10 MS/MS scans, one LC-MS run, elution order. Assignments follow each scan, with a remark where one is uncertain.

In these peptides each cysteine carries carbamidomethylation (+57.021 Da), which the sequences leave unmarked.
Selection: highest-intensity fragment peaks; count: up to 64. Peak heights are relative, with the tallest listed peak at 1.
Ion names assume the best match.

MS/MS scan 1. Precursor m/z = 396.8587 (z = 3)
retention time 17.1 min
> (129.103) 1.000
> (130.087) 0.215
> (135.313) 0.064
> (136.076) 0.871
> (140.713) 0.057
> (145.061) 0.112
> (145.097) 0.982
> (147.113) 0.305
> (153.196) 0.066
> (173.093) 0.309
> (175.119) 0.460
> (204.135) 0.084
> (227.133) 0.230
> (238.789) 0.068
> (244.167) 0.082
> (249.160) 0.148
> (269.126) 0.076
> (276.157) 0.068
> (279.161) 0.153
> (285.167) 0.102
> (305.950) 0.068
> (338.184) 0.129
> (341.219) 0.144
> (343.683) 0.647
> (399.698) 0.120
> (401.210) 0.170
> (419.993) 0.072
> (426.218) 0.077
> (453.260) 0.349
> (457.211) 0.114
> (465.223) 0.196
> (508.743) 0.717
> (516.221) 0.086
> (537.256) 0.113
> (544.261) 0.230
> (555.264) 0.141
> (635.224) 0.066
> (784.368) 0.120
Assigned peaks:
a2	145.10
y9++	508.74
y5++	343.68
y1	175.12
b2	173.09
y10++	544.26
y8++	465.22
y4++	279.16
SG internal	145.06
Proposed peptide: TASGADERPER
Estimated confidence: confident
Formula: C46H77N17O20 | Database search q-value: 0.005

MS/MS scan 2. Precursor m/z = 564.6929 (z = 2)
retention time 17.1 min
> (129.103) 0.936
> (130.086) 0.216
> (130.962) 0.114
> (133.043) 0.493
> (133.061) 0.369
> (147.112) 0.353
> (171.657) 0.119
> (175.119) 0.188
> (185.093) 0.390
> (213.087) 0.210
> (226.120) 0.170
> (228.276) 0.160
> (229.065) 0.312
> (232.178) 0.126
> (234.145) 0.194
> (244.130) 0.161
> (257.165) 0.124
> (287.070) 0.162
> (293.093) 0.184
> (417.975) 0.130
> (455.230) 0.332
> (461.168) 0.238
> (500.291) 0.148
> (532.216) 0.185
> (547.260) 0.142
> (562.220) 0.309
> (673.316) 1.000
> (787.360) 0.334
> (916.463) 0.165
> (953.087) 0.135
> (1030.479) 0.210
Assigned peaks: none made
Proposed peptide: no reliable match

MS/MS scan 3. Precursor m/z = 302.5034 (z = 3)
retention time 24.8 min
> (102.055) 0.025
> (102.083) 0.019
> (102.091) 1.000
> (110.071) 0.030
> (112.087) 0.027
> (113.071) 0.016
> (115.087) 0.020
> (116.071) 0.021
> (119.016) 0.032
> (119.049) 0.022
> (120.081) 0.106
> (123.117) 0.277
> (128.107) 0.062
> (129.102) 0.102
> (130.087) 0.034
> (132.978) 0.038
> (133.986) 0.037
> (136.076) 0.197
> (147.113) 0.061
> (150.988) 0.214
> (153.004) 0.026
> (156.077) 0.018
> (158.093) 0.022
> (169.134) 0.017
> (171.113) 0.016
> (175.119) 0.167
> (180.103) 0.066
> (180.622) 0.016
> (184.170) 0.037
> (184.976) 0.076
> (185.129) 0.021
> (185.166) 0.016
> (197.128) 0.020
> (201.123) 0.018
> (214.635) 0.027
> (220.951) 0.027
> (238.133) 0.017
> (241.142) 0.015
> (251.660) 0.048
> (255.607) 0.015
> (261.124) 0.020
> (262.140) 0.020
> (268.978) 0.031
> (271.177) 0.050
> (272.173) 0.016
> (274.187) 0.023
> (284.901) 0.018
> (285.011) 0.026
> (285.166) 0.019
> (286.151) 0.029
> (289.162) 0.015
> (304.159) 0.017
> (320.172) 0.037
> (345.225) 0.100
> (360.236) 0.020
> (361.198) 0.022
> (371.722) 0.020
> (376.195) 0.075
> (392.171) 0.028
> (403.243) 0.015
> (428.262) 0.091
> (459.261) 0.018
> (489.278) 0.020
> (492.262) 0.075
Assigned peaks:
imm(Y)	136.08
y1	175.12
y3	376.20
b2	320.17
imm(R-NH3)	112.09
y1-NH3	158.09
y6++	371.72
y4	489.28
y2	289.16
Proposed peptide: YRPLSNR
Estimated confidence: probable
Formula: C39H64N14O11 | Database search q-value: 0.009

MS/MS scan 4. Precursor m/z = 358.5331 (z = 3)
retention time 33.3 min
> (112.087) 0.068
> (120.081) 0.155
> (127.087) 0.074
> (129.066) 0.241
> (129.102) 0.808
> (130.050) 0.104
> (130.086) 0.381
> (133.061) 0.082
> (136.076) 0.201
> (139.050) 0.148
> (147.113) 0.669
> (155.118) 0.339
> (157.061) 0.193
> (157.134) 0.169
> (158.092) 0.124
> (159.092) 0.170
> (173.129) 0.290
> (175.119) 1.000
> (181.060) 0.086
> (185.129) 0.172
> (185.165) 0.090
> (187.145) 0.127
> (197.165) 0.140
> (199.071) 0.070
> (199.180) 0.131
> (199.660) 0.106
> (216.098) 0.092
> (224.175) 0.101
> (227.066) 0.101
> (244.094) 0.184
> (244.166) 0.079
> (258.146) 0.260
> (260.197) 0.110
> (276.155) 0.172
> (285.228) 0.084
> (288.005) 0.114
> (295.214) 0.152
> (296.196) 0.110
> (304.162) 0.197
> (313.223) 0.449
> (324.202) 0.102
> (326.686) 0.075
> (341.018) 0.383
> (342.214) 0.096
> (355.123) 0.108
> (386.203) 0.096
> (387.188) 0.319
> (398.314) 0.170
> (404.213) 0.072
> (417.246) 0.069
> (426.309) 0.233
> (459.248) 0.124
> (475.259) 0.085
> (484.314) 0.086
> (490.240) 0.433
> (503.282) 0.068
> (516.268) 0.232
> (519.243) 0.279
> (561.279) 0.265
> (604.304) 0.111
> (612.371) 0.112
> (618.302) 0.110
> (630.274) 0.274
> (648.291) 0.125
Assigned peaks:
y1-H2O	129.10
y1	147.11
b3	313.22
y1-NH3	130.09
y3-NH3	387.19
y4	519.24
y5-H2O	630.27
y2-H2O	258.15
b4	426.31
y2	276.16
a4	398.31
b3-H2O	295.21
y5	648.29
b3-NH3	296.20
b2-H2O	224.18
y3-H2O	386.20
a3	285.23
b6-H2O++	326.69
y3	404.21
Proposed peptide: KLAIEDQEK
Estimated confidence: confident
Formula: C46H80N12O17 | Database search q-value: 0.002 | Taxon: Bombyx mori

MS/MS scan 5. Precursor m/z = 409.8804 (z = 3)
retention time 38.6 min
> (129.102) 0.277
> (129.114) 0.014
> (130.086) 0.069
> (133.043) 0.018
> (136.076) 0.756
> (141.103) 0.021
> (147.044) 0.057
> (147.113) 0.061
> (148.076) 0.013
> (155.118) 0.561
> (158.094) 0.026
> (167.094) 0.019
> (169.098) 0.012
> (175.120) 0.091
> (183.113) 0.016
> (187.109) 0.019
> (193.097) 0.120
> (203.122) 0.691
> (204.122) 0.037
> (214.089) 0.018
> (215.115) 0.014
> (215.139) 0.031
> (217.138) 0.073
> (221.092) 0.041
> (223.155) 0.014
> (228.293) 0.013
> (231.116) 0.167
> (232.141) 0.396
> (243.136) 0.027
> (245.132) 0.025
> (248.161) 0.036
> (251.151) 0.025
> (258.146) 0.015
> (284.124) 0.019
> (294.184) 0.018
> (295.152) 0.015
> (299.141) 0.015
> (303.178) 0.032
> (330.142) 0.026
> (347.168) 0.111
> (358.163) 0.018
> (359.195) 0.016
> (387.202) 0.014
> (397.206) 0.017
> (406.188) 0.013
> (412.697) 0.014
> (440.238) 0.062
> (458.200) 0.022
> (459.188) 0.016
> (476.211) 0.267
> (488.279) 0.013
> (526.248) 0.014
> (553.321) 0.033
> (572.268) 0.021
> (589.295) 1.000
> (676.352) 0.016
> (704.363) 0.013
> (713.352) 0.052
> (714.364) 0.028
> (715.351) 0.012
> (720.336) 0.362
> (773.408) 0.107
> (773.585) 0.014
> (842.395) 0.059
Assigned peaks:
imm(Y)	136.08
b6-H2O	720.34
y1-H2O	129.10
y7	773.41
y1-NH3	130.09
y1	147.11
y2	248.16
PGE internal	284.12
PGEI internal	397.21
y6	676.35
y3-H2O	359.20
a2	299.14
y7++	387.20
PGEIE internal	526.25
Proposed peptide: YYKPGEIETK
Estimated confidence: possible
Another precursor seems to contribute: YGYECLHQR, charge 3, m/z 409.19; its peaks: y1 175.12, b2 221.09, y2 303.18, y3 440.24, y4 553.32, y5 713.35, y6 842.40

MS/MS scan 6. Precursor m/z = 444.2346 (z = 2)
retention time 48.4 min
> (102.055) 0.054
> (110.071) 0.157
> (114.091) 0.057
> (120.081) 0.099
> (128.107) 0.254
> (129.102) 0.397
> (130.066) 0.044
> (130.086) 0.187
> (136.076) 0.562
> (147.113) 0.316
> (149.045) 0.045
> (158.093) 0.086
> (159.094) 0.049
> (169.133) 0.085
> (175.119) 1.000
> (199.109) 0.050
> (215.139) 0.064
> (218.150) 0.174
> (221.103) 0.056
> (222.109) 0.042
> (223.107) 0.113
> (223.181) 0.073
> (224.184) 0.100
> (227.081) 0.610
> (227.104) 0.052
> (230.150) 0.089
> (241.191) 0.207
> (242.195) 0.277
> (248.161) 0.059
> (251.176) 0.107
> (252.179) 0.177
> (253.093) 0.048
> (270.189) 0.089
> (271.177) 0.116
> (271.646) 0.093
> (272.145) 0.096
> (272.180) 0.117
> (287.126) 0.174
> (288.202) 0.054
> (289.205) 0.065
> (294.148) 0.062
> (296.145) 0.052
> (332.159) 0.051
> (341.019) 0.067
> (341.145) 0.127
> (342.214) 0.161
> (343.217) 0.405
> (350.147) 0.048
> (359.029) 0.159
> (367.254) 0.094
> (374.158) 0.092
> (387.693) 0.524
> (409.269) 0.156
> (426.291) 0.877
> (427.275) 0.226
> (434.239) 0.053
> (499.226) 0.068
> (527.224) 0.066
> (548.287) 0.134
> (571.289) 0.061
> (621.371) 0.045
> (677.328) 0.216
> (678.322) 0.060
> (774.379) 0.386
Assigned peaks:
y6++	387.69
y1-H2O	129.10
y6	774.38
y1	147.11
y5	677.33
y1-NH3	130.09
y4	548.29
y2-H2O	230.15
y2	248.16
imm(E)	102.06
y3	434.24
imm(W)	159.09
Proposed peptide: IPENWTK
Estimated confidence: confident
Formula: C41H62N10O12 | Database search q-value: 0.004 | Taxon: Bombyx mori

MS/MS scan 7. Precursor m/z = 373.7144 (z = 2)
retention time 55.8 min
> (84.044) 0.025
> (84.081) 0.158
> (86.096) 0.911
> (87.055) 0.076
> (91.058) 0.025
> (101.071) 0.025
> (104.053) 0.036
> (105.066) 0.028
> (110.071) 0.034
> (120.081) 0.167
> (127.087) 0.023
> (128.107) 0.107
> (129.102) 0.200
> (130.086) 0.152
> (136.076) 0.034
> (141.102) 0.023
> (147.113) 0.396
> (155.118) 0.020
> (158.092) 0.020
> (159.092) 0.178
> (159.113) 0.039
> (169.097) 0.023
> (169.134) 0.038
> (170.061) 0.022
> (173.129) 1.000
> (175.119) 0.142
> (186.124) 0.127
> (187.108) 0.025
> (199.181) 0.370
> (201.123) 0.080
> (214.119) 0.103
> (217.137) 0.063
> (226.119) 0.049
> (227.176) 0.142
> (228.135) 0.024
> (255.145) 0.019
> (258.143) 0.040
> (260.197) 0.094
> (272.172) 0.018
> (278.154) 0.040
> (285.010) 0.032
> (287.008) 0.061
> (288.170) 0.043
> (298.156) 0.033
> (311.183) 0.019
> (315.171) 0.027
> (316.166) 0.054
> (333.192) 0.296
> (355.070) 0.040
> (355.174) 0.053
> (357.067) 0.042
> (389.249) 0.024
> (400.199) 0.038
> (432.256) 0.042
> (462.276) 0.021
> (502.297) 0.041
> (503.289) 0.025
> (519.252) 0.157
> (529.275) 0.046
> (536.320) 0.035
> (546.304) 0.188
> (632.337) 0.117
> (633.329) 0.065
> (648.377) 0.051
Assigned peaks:
a2	173.13
imm(L/I)	86.10
y1	147.11
y1-H2O	129.10
y5	546.30
imm(K-NH3)	84.08
y1-NH3	130.09
b2	201.12
y6	633.33
y5-NH3	529.28
y3	432.26
b3	258.14
b4	315.17
imm(E-H2O)	84.04
Proposed peptide: LSGGERK
Estimated confidence: unlikely

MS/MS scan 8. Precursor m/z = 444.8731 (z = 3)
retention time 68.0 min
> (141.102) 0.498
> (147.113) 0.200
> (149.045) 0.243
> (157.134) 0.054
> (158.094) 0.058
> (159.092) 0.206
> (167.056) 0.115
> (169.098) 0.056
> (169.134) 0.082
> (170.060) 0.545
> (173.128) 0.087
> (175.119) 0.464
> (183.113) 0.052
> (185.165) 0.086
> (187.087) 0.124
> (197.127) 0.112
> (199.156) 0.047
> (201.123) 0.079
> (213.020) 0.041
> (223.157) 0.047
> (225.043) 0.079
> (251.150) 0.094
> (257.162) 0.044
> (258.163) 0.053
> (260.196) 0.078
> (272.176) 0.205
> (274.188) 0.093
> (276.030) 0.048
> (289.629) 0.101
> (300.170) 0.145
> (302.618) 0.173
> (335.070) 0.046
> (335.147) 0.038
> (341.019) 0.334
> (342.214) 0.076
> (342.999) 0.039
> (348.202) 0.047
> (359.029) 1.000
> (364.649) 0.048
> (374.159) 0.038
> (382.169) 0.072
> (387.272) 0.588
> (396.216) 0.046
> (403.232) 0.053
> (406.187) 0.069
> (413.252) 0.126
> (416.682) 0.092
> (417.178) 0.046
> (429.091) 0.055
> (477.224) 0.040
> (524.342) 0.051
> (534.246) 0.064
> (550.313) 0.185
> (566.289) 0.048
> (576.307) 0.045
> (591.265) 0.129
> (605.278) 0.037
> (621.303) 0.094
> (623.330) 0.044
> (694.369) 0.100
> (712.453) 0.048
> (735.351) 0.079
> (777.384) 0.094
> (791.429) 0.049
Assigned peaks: none made
Proposed peptide: none found

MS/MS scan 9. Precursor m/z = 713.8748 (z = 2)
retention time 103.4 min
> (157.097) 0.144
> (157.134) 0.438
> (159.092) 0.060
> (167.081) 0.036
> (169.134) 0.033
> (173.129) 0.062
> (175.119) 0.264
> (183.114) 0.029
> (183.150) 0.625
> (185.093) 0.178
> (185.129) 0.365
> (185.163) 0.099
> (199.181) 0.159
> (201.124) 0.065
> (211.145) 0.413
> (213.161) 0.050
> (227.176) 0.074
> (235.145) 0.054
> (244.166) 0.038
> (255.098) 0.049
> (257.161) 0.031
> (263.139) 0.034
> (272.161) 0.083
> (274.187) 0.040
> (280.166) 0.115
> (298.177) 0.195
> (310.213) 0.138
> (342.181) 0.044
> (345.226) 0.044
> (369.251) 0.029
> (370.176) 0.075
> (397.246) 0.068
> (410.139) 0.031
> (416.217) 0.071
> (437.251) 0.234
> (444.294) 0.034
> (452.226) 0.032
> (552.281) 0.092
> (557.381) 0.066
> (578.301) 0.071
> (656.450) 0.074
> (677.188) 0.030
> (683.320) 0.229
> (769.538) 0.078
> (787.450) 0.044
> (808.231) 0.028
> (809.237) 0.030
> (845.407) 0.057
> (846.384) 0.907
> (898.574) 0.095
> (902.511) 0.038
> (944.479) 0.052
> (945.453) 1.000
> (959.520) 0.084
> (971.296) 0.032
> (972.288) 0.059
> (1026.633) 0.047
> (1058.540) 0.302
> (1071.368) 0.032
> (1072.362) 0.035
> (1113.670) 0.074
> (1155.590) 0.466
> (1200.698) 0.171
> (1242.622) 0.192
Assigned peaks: none made
Proposed peptide: no confident match

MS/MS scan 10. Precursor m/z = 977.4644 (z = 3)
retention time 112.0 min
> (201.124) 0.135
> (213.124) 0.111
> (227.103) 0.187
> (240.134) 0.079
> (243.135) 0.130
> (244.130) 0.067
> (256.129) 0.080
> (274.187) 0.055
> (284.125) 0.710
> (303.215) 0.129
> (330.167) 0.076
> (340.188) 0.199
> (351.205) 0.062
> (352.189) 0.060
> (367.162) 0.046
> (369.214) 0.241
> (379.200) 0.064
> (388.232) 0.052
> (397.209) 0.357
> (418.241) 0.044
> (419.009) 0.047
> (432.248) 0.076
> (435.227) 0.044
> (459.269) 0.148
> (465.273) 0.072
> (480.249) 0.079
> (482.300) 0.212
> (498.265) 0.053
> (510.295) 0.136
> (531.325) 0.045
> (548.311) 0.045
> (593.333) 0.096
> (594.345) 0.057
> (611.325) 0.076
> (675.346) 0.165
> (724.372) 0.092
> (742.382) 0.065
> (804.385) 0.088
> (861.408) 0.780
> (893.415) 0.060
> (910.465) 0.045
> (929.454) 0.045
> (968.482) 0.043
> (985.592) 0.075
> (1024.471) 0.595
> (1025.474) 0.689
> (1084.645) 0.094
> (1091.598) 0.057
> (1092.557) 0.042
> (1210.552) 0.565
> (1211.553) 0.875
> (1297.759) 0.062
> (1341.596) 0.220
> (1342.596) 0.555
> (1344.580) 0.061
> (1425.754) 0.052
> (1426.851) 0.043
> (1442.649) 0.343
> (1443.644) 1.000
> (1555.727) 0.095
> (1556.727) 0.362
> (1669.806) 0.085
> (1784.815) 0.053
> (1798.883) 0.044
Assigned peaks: none made
Proposed peptide: none found
Part of the spectrum fits: GPELLTM(+15.99)WFGESEANVR, charge 2, m/z 976.47; its peaks: y2 274.19, b3 284.13, y3 388.23, b4 397.21, y4 459.27, b5 510.30, y6 675.35, y7 804.39, y8 861.41, y11 1341.60, y13 1555.73

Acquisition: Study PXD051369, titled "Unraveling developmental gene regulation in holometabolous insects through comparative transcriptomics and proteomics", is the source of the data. This one is from Bombyx mori. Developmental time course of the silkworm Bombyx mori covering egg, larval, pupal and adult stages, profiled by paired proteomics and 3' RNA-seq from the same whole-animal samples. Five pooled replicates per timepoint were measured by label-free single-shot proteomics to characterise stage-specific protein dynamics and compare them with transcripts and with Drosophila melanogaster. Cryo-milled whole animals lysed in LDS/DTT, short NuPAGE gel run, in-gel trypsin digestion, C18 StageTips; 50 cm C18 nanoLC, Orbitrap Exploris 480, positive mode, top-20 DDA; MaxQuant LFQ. Sample conditions: material: whole animal; time: egg, freshly laid (white); stage: egg. Proteolysis was carried out with trypsin. Spectra were recorded on Orbitrap Exploris 480 using HCD fragmentation.